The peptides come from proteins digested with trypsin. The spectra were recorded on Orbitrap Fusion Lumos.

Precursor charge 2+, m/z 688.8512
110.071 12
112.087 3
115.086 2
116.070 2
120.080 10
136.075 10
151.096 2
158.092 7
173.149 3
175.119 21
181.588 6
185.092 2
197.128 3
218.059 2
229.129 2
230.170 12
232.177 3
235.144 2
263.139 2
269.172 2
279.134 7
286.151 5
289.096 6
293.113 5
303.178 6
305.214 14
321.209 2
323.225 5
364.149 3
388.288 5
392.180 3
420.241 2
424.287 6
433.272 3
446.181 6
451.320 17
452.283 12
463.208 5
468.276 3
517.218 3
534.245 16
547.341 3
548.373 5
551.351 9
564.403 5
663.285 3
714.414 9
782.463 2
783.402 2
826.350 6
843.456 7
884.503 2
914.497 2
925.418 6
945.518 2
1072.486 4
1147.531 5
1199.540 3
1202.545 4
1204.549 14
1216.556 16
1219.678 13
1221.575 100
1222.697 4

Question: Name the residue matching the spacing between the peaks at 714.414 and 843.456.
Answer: Subtraction gives 129.042, which matches the residue mass of glutamate (E) (129.043).

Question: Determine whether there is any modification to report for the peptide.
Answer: Yes, namely a TMTpro tag on the N-terminus and carbamidomethylation on C6.

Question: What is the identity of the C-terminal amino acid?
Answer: R (arginine).

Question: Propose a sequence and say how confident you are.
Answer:
* (tmtpro)-FVYEAC(cam)GAR | 0.99

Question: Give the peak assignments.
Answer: 112.087 Imm-R-NH3; 120.080 Imm-F; 136.075 Imm-Y; 158.092 y1-NH3; 175.119 y1; 229.129 y2-NH3; 286.151 y3-NH3; 289.096 internal-AC(cam)G; 303.178 y3; 305.214 cleaved tag; 364.149 internal-YEA; 392.180 internal-VYE; 424.287 a1; 446.181 y4-NH3; 452.283 b1; 463.208 y4; 517.218 y5-NH3; 534.245 y5; 551.351 b2; 663.285 y6; 714.414 b3; 826.350 y7; 843.456 b4; 914.497 b5; 925.418 y8

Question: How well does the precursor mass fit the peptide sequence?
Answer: Taking 688.8512 as the calculated m/z, the error equals 0.0 ppm.

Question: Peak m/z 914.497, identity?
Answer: The peak at m/z 914.497 comes from b5, that is, the first 5 residues (FVYEA), charge 1+.

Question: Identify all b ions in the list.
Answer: b1, b2, b3, b4 and b5.